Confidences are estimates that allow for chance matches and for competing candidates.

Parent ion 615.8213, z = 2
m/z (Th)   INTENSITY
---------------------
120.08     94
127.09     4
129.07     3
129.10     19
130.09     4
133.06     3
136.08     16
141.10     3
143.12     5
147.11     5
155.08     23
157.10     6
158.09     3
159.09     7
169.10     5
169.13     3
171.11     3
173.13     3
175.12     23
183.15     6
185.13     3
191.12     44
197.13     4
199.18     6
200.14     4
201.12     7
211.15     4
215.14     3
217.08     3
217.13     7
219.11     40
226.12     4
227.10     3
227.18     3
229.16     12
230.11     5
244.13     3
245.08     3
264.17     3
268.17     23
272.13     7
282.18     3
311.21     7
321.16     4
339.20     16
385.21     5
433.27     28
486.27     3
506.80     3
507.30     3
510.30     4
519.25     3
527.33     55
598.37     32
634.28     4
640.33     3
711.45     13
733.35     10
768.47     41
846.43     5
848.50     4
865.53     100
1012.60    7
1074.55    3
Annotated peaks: y1 +R (175.12) | y4 +QTD (519.25) | y5 +D (634.28) | y6 +V (733.35) | y7 +L (846.43) | y9 +DL (1074.55) | b1 +[+43.0058]-I (157.10) | b2 +D (272.13) | b3 +L (385.21) | y1-NH3 (158.09) | a1 (129.10) | a2 (244.13)
Possible sequences:
1) [+43.0058]-IDLLVDQTDR, about even, 40%
Measured neutral mass: 1229.628 Da

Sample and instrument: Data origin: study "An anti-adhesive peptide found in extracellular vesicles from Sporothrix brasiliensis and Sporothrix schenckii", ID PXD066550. Sample source (organism): Sporothrix sp. The protease used was trypsin. Fragmentation: HCD; instrument: Orbitrap Exploris 480.